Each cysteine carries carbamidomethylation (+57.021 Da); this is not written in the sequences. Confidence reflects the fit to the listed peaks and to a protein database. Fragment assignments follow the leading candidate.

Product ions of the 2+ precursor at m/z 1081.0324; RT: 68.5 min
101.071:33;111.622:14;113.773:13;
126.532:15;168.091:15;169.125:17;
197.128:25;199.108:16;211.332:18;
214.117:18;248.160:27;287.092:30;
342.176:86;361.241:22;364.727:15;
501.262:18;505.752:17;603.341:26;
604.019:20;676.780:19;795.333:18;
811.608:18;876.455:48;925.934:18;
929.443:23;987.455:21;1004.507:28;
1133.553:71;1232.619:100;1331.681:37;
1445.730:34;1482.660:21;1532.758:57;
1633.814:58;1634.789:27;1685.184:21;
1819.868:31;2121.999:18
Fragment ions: imm Q = 101.071; b(2) = 214.117; y(2) = 248.160; b(3) = 342.176; y(3) = 361.241; y(5) = 603.341; y(7) = 876.455; b(8) = 929.443; y(8) = 1004.507; y(9) = 1133.553; y(10) = 1232.619; y(11) = 1331.681; y(12) = 1445.730; y(13) = 1532.758; y(14) = 1633.814; y(15) = 1819.868
Match: VNQWTSNVVEQCLNQLTK (high)
Theoretical neutral mass: 2160.0634 Da
Matched intensity: 63%
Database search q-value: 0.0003
Order not shown by the fragments: V1-N2, C12-L13, N14-Q15, T17-K18

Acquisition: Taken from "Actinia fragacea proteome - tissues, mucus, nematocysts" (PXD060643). Sample from Actinia fragacea. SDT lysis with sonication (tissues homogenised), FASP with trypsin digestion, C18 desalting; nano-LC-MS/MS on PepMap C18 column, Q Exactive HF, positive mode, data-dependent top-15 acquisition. Sample details: extract: SDT buffer protein extract, trypsin digest. The proteins were cleaved with trypsin. What were the spectra measured on? Q Exactive HF.